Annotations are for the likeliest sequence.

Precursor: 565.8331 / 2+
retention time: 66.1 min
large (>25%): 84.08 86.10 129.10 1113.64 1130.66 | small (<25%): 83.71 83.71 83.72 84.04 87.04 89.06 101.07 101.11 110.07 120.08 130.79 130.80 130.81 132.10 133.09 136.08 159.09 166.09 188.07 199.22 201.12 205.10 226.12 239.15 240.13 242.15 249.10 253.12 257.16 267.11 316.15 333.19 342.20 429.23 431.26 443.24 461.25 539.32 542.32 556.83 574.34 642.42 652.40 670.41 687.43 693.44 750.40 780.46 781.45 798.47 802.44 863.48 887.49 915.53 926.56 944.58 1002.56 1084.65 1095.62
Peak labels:
* 205.10 = y1 +W
* 333.19 = y2 +K
* 461.25 = y3 +Q
* 574.34 = y4 +I
* 802.44 = y6 +DL
* 915.53 = y7 +I
* 1002.56 = y8 +S
* 670.41 = b6
* 798.47 = b7 +Q
* 926.56 = b8 +K
* 443.24 = y3-H2O
* 539.32 = b5-H2O
* 652.40 = b6-H2O
* 780.46 = b7-H2O
* 781.45 = b7-NH3
* 101.11 = a1
* 642.42 = a6
* 556.83 = precursor-H2O++
* 1130.66 = precursor
* 316.15 = int(SID)
* 342.20 = int(IDL)
* 429.23 = int(SIDL)
* 84.04 = imm. Q-NH3
* 84.08 = imm. K-NH3
* 86.10 = imm. L/I
* 101.07 = imm. Q
* 159.09 = imm. W
Matches:
1) KSIDLIQKW | almost certain, 99%
Molecular formula: C53H87N13O14 | Theoretical neutral mass: 1129.6495 Da | Source protein: Choline-phosphate cytidylyltransferase A (PCYT1A, P49585) | Order not shown by the fragments: D4-L5

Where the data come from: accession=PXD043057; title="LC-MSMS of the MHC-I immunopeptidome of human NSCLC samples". The biological material was derived from Homo sapiens. Recorded for this sample: material: lung tumor tissue; clinical group: non-small cell lung carcinoma; extract: MHC class I immunoprecipitation (W6/32), eluted peptides. The workflow contained no protease digestion step. Instrument used: orbitrap.